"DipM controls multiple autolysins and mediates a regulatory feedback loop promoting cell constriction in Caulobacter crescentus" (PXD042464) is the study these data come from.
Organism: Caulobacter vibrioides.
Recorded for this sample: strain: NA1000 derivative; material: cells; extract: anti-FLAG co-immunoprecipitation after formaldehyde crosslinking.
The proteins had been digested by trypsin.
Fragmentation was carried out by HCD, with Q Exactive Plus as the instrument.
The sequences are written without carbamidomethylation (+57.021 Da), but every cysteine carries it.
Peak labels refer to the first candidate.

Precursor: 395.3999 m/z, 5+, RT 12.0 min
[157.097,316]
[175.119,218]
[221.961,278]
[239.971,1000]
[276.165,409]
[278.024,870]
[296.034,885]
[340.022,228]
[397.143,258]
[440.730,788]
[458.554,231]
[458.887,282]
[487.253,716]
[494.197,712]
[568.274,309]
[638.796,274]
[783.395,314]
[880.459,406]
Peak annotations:
175.119,y1
276.165,y2
440.730,y7++
458.554,y12+++
458.887,y12+++ isotope
487.253,b4
494.197,int PSGHD
568.274,y4
638.796,y11++
783.395,y6
880.459,y7
Peptide candidates:
- KTQEIPSGHDPSKYETR | 0.99
PTMs: none; Taxon: Caulobacter vibrioides; Measured neutral mass: 1971.963 Da